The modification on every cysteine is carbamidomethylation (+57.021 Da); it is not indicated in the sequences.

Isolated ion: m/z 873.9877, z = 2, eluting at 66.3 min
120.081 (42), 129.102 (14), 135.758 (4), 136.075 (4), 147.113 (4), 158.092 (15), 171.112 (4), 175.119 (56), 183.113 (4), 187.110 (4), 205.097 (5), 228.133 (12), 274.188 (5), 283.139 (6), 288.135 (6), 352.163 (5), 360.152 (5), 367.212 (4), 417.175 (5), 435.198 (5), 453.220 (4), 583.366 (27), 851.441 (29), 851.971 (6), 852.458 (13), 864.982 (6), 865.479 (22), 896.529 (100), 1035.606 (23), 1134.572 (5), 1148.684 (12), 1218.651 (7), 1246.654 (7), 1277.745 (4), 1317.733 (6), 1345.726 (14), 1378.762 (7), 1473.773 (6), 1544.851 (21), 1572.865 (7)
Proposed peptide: FGFTELRPGQIVQVR (confident)
Mods: none
Calculated monoisotopic mass: 1745.9577 Da
Error: +1.8 ppm
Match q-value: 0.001
Observed mass: 1745.961 Da
Order not fixed by the main ion series: F1-G2, L6-R7, P8-I11
Fragment annotation: 120.081: immonium F | 158.092: y1-NH3 | 175.119: y1 | 205.097: b2 | 228.133: internal-VQ | 274.188: y2 | 283.139: internal-PGQ | 352.163: b3 | 435.198: b4-H2O | 453.220: b4 | 583.366: y10 2+ | 851.441: b7 | 864.982: precursor-H2O 2+ | 865.479: precursor-NH3 2+ | 896.529: y8 | 1035.606: y9-NH3 | 1148.684: y10-NH3 | 1246.654: b11 | 1277.745: y11-NH3 | 1317.733: a12 | 1345.726: b12 | 1378.762: y12-NH3 | 1473.773: b13 | 1544.851: a14 | 1572.865: b14

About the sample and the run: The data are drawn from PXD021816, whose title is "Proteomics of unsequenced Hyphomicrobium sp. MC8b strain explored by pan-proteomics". Origin (species): Hyphomicrobium sp. MC8b. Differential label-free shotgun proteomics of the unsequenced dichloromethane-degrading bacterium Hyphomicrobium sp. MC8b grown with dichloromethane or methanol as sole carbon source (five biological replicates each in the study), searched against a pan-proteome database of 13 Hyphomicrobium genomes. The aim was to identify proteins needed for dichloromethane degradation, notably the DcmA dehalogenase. Sample conditions: strain: MC8b; material: cells; medium: mineral minimal medium; time: exponential phase; genome: PRJEB40967. Proteolytic enzyme: trypsin. The mass spectrometer used for acquisition was Q Exactive HF.